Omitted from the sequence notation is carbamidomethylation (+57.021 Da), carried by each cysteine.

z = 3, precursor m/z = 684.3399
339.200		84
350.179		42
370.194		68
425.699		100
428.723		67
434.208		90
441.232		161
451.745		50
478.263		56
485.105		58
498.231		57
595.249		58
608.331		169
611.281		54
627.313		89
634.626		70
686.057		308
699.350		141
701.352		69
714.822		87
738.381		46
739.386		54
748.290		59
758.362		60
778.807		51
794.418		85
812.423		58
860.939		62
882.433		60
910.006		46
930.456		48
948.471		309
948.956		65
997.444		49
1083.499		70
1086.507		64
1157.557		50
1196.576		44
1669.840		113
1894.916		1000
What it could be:
- GVPQLSICLSEEPEDHIK (90%)
Modifications: only the fixed ones
Molecular formula: C88H143N23O31S
Calculated mass: 2050.0041 Da
Error: -3.0 ppm
Matched intensity: 41%
Backbone bonds with an ion: 6 of 17
Precursor neutral mass: 2049.998 Da
Fragment ions: 738.381: y6, 434.208: y7^2, 1083.499: y9, 1196.576: y10, 1669.840: y14, 1894.916: y16, 425.699: y7-17^2, 478.263: b5-17, 339.200: int. PQL, 699.350: int. PQLSIC

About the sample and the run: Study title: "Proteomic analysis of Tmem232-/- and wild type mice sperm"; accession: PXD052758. Biological source: Mus musculus. Sample details: material: sperm from caudal epididymis; time: 8 weeks old; multiplexed genotypes: Tmem232 knockout and wild type. Proteolysis was carried out with trypsin. Run on timsTOF Pro. Peaks come from MaxQuant's processed lists, in which most multiply charged fragments are given as 1+.